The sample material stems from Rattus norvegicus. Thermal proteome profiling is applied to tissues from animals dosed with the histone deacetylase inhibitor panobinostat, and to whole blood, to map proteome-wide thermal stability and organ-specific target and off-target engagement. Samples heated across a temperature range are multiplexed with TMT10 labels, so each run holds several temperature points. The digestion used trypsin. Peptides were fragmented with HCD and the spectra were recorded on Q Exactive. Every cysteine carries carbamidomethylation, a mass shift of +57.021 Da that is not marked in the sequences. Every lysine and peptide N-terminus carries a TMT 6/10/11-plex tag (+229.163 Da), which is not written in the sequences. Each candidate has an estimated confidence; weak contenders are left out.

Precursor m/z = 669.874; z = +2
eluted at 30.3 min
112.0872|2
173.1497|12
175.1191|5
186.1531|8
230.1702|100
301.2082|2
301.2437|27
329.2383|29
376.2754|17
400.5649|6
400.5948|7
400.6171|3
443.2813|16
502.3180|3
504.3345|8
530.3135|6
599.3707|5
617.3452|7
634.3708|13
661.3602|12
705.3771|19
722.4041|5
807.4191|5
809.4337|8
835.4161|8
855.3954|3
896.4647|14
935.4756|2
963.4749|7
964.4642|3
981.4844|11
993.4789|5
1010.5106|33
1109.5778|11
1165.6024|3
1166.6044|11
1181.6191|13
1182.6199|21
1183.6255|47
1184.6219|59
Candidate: VNSSW(+31.99)QK
Estimated probability: 0.90
Mods: dioxidation on W5
Calculated mass: 1337.7345 Da
Bonds covered: 6 of 6
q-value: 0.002
Organism: Rattus norvegicus
Precursor neutral mass: 1337.733 Da
Peak annotations:
cleaved tag 230.1702
a1 301.2437
b1 329.2383
y1 376.2754
b2 443.2813
a3 502.3180
y2 504.3345
b3 530.3135
b4 617.3452
precursor-NH3^2+ 661.3602
y3-NH3 705.3771
y3 722.4041
a5 807.4191
y4 809.4337
b5 835.4161
y5 896.4647
a6 935.4756
b6 963.4749
y6-NH3 993.4789
y6 1010.5106